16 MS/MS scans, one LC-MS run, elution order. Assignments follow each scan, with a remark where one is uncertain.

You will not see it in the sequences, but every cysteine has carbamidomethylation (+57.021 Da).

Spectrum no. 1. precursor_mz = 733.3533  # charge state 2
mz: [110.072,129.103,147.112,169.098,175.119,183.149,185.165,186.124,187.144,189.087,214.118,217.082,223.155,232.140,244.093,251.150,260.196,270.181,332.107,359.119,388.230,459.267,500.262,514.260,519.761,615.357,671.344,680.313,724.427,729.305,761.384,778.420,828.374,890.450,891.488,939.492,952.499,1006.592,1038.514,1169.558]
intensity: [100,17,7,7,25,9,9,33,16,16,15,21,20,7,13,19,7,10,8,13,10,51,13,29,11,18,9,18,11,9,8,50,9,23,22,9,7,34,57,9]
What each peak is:
175.119  y1 +R
388.230  y3 +NV
615.357  y5 +NL
778.420  y6 +Y
217.082  b2 +SE
332.107  b3 +D
189.087  a2
359.119  int(DQD)
Sequences that fit:
1. SEDQDIYNLNVR - 0.99
From protein: Protein DD3-3 (NEMVEDRAFT_v1g237252, A7SGR6)

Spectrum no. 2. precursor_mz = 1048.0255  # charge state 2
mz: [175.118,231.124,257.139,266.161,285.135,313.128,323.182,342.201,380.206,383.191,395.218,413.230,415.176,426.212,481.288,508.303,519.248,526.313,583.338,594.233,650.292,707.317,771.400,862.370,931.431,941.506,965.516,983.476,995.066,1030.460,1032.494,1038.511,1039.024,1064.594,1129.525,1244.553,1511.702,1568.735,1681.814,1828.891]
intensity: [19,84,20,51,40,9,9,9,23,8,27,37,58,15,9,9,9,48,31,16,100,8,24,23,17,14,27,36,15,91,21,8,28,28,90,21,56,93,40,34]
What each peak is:
175.118  y1 +R
519.248  y5
650.292  y6 +M
862.370  y8 +PD
1030.460  y10 +PA
1129.525  y11 +V
1244.553  y12 +D
1511.702  y15 +PGL
1568.735  y16 +G
1681.814  y17 +I
1828.891  y18 +F
983.476  y19++ +H
266.161  b2 +KH
413.230  b3 +F
526.313  b4 +I
583.338  b5 +G
965.516  b9
1064.594  b10 +V
395.218  b3-H2O
508.303  b4-H2O
1038.511  precursor-H2O++
257.139  int(HF-CO)
285.135  int(HF)
383.191  int(PGLD)
Sequences that fit:
1. KHFIGPGLDVPAPDMGTGER picked at isotope +1 - 0.99
From protein: Glutamate dehydrogenase (NEMVEDRAFT_v1g243194, A7S6F3)

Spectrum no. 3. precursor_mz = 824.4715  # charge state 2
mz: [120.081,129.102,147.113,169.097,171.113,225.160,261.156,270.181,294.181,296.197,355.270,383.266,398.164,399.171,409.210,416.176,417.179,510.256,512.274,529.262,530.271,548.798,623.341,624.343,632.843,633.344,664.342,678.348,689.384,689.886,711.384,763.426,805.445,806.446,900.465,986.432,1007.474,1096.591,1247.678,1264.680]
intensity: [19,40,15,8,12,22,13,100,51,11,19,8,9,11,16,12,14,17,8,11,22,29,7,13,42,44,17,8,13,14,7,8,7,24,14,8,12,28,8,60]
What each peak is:
147.113  y1 +K
261.156  y2 +N
664.342  y6
900.465  y8 +HV
1096.591  y10 +PV
548.798  y10++
1264.680  y12 +PA
632.843  y12++
689.384  y13++ +L
171.113  b2 +LG
270.181  b3 +V
383.266  b4 +L
129.102  y1-H2O
355.270  a4
169.097  int(PA)
120.081  F immonium
633.344  y12++ iso1
689.886  y13++ iso1
Sequences that fit:
1. LGVLPAPVHVGQFANK picked at isotope +1 - 0.99
From protein: ribose-phosphate diphosphokinase (NEMVEDRAFT_v1g238966, A7RKP7)

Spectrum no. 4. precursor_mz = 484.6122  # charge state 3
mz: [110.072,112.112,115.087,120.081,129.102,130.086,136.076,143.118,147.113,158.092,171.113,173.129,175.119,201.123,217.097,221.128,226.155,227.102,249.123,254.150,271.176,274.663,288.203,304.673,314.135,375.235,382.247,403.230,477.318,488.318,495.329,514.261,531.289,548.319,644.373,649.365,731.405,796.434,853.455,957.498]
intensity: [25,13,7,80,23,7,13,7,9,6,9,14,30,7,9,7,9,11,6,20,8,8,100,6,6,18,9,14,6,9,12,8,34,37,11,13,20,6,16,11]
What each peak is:
175.119  y1 +R
288.203  y2 +I
403.230  y3 +D
531.289  y4 +Q
644.373  y5 +L
731.405  y6 +S
957.498  y8 +PE
254.150  b2 +[+26.0157]-IN
382.247  b3 +K
495.329  b4 +L
158.092  y1-NH3
271.176  y2-NH3
514.261  y4-NH3
477.318  b4-H2O
112.112  a1
226.155  a2
173.129  int(SL-CO)
201.123  int(SL)
227.102  int(PE)
314.135  int(PES)
Sequences that fit:
1. [+26.0157]-INKLPESLQDIR - 0.85
From protein: Vitellogenin (NEMVEDRAFT_v1g205229, A7S177)

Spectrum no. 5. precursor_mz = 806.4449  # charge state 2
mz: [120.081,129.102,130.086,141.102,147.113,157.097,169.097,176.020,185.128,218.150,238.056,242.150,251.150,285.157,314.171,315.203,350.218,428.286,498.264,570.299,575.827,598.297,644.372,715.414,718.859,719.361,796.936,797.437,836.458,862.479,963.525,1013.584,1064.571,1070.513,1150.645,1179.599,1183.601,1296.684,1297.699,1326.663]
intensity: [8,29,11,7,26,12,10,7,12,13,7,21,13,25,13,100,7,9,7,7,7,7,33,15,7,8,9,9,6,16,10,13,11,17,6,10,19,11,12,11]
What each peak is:
147.113  y1 +K
218.150  y2 +A
315.203  y3 +P
428.286  y4 +L
1013.584  y9
1150.645  y10 +H
575.827  y10++
185.128  b2 +LA
314.171  b3 +E
598.297  b5 +FH
1070.513  b9
1183.601  b10 +L
1296.684  b11 +L
129.102  y1-H2O
130.086  y1-NH3
570.299  a5
796.936  precursor-H2O++
141.102  int(PA-CO)
169.097  int(PA)
120.081  F immonium
797.437  precursor-H2O++ iso1
Sequences that fit:
1. LAEFHTELELLPAK picked at isotope +1 - 0.99
From protein: 26S proteasome non-ATPase regulatory subunit 8 (NEMVEDRAFT_v1g190193, A7SIL7)

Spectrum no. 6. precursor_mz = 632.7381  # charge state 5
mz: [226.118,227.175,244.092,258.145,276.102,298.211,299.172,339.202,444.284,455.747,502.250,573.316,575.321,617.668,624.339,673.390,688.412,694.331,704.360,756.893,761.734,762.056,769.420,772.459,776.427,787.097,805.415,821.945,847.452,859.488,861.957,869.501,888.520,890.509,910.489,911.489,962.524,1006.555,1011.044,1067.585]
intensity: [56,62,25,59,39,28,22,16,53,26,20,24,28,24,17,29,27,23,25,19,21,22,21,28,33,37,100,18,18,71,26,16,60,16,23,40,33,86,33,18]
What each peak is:
444.284  y4
575.321  y5 +M
688.412  y6 +L
888.520  y8 +SI
756.893  y13++
805.415  y14++ +P
861.957  y15++ +L
911.489  y16++ +V
1011.044  y18++ +AQ
1067.585  y19++ +I
787.097  y21+++ +PQ
227.175  b2 +LL
298.211  b3 +A
299.172  int(AQV)
339.202  int(PQI)
Sequences that fit:
1. LLAVENCPQIAQVLPHEDKDSILMPTVK picked at isotope +1 - 0.85
From protein: Phosphatase PP2A regulatory subunit A/Splicing factor 3B subunit 1-like HEAT repeat domain-containing protein (NEMVEDRAFT_v1g237453, A7SRI7)

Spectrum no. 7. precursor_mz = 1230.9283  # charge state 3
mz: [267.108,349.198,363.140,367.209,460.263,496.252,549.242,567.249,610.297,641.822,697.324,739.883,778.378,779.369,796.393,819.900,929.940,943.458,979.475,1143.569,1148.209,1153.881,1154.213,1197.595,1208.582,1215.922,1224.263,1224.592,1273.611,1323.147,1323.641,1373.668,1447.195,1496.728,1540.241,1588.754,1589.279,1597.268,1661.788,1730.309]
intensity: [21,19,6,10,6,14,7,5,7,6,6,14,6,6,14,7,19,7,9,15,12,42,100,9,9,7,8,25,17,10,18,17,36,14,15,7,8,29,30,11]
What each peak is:
460.263  y3 +RER
641.822  y10++
739.883  y12++ +PV
819.900  y13++ +C
929.940  y15++ +GY
979.475  y16++ +V
1273.611  y21++
1323.147  y22++ +V
1373.668  y23++ +T
1447.195  y24++ +F
1496.728  y25++ +V
1540.241  y26++ +S
1597.268  y27++ +N
1661.788  y28++ +E
1730.309  y29++ +H
1153.881  y29+++
367.209  b3 +TKH
496.252  b4 +E
610.297  b5 +N
697.324  b6 +S
796.393  b7 +V
943.458  b8 +F
1143.569  b10 +TV
1588.754  y27-NH3++
349.198  b3-H2O
778.378  b7-H2O
779.369  b7-NH3
1224.263  precursor-H2O+++
1224.592  precursor-NH3+++
267.108  int(HE)
1154.213  y29+++ iso1
1323.641  y22++ iso1
Sequences that fit:
1. TKHENSVFTVMENTLVGYCPVTYTTLNERER picked at isotope +2 - 0.99
From protein: Vitellogenin (NEMVEDRAFT_v1g205229, A7S177)

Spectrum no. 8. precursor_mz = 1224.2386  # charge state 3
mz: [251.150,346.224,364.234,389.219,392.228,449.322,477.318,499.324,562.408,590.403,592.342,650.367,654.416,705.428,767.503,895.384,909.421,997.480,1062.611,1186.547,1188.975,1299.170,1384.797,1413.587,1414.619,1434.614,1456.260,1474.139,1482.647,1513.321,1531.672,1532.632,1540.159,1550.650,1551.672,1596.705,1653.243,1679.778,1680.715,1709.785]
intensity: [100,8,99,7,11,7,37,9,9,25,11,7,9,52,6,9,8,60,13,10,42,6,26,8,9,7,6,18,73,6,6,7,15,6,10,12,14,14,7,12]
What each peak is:
909.421  y7
1413.587  y11
1550.650  y12 +H
1482.647  y24++
1540.159  y25++ +D
1596.705  y26++ +L
1653.243  y27++ +L
1709.785  y28++ +L
251.150  b2 +LH
364.234  b3 +L
477.318  b4 +L
590.403  b5 +L
705.428  b6 +D
1532.632  y12-H2O
1474.139  y24-NH3++
346.224  b3-H2O
449.322  a4
562.408  a5
Sequences that fit:
1. LHLLLDPGSFVEYDKYVEHNCTEFNMQNQK picked at isotope +2 - 0.90
From protein: Propionyl-CoA carboxylase beta chain, mitochondrial (NEMVEDRAFT_v1g188859, A7SED5)

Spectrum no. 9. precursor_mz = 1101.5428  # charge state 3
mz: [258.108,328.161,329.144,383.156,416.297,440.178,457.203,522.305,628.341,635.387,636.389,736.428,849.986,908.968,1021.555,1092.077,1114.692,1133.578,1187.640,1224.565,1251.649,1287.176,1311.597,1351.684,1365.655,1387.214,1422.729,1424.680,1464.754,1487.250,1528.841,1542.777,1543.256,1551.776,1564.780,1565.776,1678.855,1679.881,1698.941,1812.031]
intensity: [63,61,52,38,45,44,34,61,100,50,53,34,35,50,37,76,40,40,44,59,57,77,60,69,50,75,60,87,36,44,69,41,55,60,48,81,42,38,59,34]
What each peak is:
416.297  y3 +LKR
1114.692  y10
736.428  y13++ +NNE
1528.841  y14 +G
1698.941  y16 +GL
849.986  y16++
1812.031  y17 +L
1021.555  y19++ +TE
1251.649  y23++
1287.176  y24++ +A
1351.684  y25++ +E
1387.214  y26++ +A
1422.729  y27++ +A
1487.250  y28++ +E
328.161  b3 +AQQ
457.203  b4 +E
1542.777  y29-NH3++
440.178  b4-NH3
258.108  int(QE)
329.144  int(QEA)
Sequences that fit:
1. AQQEAAEAEEMATELGLGNNEGSLQSLILKR picked at isotope +2 - 0.85
From protein: J domain-containing protein (NEMVEDRAFT_v1g184512, A7S1H0)

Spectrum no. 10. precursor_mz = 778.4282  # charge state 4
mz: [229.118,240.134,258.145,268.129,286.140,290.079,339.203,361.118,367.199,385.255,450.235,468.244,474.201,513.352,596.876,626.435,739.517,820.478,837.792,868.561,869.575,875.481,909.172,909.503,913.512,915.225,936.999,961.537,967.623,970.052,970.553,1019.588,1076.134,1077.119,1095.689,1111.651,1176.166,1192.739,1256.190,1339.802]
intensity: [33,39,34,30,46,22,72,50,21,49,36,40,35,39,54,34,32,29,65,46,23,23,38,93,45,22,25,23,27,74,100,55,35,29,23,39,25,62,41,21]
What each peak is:
385.255  y3 +PIR
513.352  y4 +K
626.435  y5 +L
739.517  y6 +L
868.561  y7 +E
967.623  y8 +V
1095.689  y10 +GA
1192.739  y11 +P
596.876  y11++
1339.802  y12 +F
820.478  y15++ +KGD
913.512  y17++ +AD
970.052  y18++ +L
1019.588  y19++ +V
1076.134  y20++ +L
1111.651  y21++ +A
1176.166  y22++ +E
1256.190  y23++ +C
837.792  y23+++
875.481  y24+++ +L
229.118  b2 +EV
286.140  b3 +G
961.537  y18-NH3++
268.129  b3-H2O
367.199  b4-H2O
468.244  b5-H2O
258.145  a3
290.079  int(CE)
361.118  int(CEA)
474.201  int(LCEA)
970.553  y18++ iso1
Sequences that fit:
1. EVGVTLCEALVLADKGDFPGAVELLKPIR picked at isotope +1 - 0.99
From protein: Tetratricopeptide repeat protein 38 (NEMVEDRAFT_v1g157950, A7RFK6)

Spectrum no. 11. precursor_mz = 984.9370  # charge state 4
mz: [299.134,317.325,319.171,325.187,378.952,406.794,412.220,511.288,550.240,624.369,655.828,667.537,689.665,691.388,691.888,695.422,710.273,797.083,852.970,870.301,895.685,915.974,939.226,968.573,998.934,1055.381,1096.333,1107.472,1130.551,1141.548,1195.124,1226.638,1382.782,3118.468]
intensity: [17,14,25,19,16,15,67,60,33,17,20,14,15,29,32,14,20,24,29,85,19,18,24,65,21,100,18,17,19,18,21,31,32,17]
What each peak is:
319.171  y3 +GSR
550.240  y5 +CA
710.273  y6 +C
870.301  y7 +C
1055.381  y9 +GQ
299.134  b3 +SPN
412.220  b4 +I
511.288  b5 +V
624.369  b6 +L
325.187  int(PNI)
Sequences that fit:
1. SPNIVLADSDVDFAVDMSHFALFFNQGQCCCAGSR picked at isotope +1 - 0.85
From protein: Aldehyde dehydrogenase domain-containing protein (NEMVEDRAFT_v1g179476, A7RLS5)

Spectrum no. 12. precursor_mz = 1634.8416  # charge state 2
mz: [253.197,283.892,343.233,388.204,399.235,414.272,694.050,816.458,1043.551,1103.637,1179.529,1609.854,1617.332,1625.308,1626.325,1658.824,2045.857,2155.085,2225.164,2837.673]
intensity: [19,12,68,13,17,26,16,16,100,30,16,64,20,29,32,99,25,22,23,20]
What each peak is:
343.233  y3 +PVK
414.272  y4 +A
1103.637  y11
1609.854  y15
399.235  b3 +RIE
1043.551  b9
1658.824  b15
Sequences that fit:
1. RIETAPFLDACGEVVPFFDLLGSTAFAPVK picked at isotope +1 - 0.60

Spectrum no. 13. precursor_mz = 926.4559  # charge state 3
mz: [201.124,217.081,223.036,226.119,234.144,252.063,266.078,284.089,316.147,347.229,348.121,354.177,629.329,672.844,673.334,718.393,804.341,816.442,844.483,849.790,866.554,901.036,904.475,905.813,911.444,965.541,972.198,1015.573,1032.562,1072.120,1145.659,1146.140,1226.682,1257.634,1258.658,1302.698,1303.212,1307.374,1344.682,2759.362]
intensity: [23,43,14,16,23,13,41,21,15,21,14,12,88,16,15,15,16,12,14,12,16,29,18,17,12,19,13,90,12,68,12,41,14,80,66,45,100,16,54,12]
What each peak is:
234.144  y2 +SK
347.229  y3 +I
718.393  y6 +EEI
904.475  y7 +W
1257.634  y10 +PQQ
629.329  y10++
1344.682  y11 +S
672.844  y11++
217.081  b2 +SE
348.121  b3 +M
804.341  b7
316.147  int(LSD)
354.177  int(PQQ)
Sequences that fit:
1. SEMLDEVLSLSDISPQQWEEIISK picked at isotope +1 - 0.90
From protein: Dynamin-like GTPase OPA1, mitochondrial (NEMVEDRAFT_v1g167327, A7S7A7)

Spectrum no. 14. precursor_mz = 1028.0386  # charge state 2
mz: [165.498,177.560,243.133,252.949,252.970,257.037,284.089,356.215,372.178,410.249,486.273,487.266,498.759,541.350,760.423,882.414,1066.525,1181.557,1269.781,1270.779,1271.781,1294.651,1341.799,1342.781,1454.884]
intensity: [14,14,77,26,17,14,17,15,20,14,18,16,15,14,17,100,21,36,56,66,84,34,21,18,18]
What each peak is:
882.414  y8
1066.525  y10 +AL
1181.557  y11 +D
1294.651  y12 +L
243.133  b2 +EL
356.215  b3 +I
760.423  b6 +YQL
Sequences that fit:
1. ELIYQLLDALPTMFSGSR picked at isotope +1 - 0.90
From protein: Protein transport protein SEC24 (NEMVEDRAFT_v1g142809, A7T276)

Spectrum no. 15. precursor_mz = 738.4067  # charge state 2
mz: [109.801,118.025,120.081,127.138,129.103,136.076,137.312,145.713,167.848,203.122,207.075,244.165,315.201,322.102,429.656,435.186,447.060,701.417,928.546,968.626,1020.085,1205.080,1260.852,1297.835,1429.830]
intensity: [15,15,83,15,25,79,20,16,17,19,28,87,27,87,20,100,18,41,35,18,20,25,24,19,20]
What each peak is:
244.165  y2 +PK
315.201  y3 +A
701.417  y7
928.546  y9 +NI
207.075  b1 +[+43.0058]-Y
322.102  b2 +D
435.186  b3 +I
129.103  y1-H2O
136.076  Y immonium
Sequences that fit:
1. [+43.0058]-YDILNIVSSLAPK - 0.85
From protein: Thioredoxin-like fold domain-containing protein (NEMVEDRAFT_v1g237062, A7SA71)

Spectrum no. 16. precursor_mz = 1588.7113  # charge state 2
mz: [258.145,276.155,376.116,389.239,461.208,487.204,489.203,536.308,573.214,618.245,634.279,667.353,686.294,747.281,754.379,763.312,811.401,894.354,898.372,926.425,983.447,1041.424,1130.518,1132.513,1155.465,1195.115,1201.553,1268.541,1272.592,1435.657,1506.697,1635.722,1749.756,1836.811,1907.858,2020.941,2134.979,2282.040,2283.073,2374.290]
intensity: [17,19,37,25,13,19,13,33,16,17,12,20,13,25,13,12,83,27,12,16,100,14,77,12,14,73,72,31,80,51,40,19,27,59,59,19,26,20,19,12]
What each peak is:
276.155  y2 +EK
389.239  y3 +I
536.308  y4 +F
667.353  y5 +M
754.379  y6 +S
811.401  y7 +G
926.425  y8 +D
983.447  y9 +G
1130.518  y10 +F
1201.553  y11 +A
1272.592  y12 +A
1435.657  y13 +Y
1506.697  y14 +A
1635.722  y15 +E
1836.811  y17 +SN
1907.858  y18 +A
2020.941  y19 +L
2134.979  y20 +N
2282.040  y21 +F
376.116  b3 +MED
489.203  b4 +L
618.245  b5 +E
747.281  b6 +E
894.354  b7 +F
1041.424  b8 +F
1155.465  b9 +N
1268.541  b10 +L
258.145  y2-H2O
1132.513  y21-H2O++
461.208  a4
487.204  int(EDLE)
Sequences that fit:
1. MEDLEEFFNLASNEAYAAFGDGSMFIEK picked at isotope +1 - 0.90

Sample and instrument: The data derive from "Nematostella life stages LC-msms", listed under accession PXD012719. Sample: Nematostella vectensis. Digestion was done with trypsin. The measurements used Q Exactive as the mass spectrometer and HCD for fragmentation.